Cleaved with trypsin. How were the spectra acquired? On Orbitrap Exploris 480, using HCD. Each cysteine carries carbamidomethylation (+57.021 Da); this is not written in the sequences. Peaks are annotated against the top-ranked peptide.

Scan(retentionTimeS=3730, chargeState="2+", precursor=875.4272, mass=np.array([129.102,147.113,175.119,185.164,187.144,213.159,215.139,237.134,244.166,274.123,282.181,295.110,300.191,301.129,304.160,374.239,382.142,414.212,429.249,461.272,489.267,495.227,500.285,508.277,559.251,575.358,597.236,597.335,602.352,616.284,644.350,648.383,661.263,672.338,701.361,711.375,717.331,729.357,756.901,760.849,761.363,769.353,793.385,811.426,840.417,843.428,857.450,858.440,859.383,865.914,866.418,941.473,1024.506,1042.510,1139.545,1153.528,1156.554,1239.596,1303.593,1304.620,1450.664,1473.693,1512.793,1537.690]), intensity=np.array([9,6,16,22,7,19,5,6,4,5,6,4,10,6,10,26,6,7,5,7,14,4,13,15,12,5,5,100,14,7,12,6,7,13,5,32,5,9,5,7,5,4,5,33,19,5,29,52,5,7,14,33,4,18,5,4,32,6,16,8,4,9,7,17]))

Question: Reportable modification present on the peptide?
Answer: Yes. Modification list: oxidation on M5.

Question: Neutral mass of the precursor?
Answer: The m/z less the proton mass (1.00728), all multiplied by 2, is 1748.840 Da.

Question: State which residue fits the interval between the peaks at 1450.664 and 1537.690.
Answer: The spacing comes out at 87.026. That corresponds to serine (S), residue mass 87.032.

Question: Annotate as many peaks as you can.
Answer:
175.12,y1
185.16,a2
213.16,b2
282.18,b3-H2O
295.11,internal FM(+15.99)
300.19,b3
304.16,y2
382.14,internal SFM(+15.99)
429.25,b4-H2O
500.29,y4
597.34,y5
711.38,y6
717.33,y12-NH3++
760.85,y13-NH3++
769.35,y13++
840.42,y7
843.43,p-CH4SO++
866.42,p-H2O++
941.47,y8
1024.51,y9-H2O
1042.51,y9
1139.55,y10-NH3
1153.53,b10
1156.55,y10
1239.60,y11-CH4SO
1303.59,y11
1450.66,y12
1473.69,y13-CH4SO
1537.69,y13

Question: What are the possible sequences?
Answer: IVSFM(+15.99)NTTENPPVER, firm, 99%